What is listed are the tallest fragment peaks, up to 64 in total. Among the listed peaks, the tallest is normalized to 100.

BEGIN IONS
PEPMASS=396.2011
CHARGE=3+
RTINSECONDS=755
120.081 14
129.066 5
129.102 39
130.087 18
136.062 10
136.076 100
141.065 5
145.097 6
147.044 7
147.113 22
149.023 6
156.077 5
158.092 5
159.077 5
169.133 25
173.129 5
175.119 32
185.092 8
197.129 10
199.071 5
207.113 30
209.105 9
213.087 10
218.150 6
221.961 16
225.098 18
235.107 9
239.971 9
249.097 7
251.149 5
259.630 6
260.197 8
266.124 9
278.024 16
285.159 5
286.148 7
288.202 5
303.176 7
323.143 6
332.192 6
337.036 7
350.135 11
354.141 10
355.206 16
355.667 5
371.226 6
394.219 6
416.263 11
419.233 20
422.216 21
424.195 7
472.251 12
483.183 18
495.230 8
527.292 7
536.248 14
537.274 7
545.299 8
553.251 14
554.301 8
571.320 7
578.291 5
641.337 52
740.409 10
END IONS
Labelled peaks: 147.11 = y1 +K; 218.15 = y2 +A; 355.21 = y3 +H; 554.30 = y5 +AQ; 641.34 = y6 +S; 740.41 = y7 +V; 419.23 = y8++ +P; 235.11 = b2 +YA; 350.14 = b3 +D; 129.10 = y1-H2O; 130.09 = y1-NH3; 537.27 = y5-NH3; 207.11 = a2; 424.20 = int(SAQH); 136.08 = imm(Y)
Sequences that fit: {"YADPVSAQHAK": "99%"}
Modifications: none
Theoretical neutral mass: 1185.5778 Da
Precursor error: +3.1 ppm
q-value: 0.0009
Source protein: Polypyrimidine tract-binding protein 1 (PTBP1, P26599)
Residues: 228-238
Species: Homo sapiens
Precursor neutral mass: 1185.581 Da
Cleavage: one end was not made by the enzyme
Residues the ladder does not order: Y1-A2, A7-Q8

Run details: The sample comes from Homo sapiens. The study asks how meningitis-causing bacteria (NMEC, GBS and SPN) cross the blood-brain barrier, testing whether bacteria-containing vesicles fuse with transferrin receptor vesicles to allow transcytosis in human brain microvascular endothelial cells. Bacteria-containing vesicles were isolated magnetically from infected cells for proteomic analysis. Protease: trypsin. The spectra come from Q Exactive HF, and fragmentation was by HCD.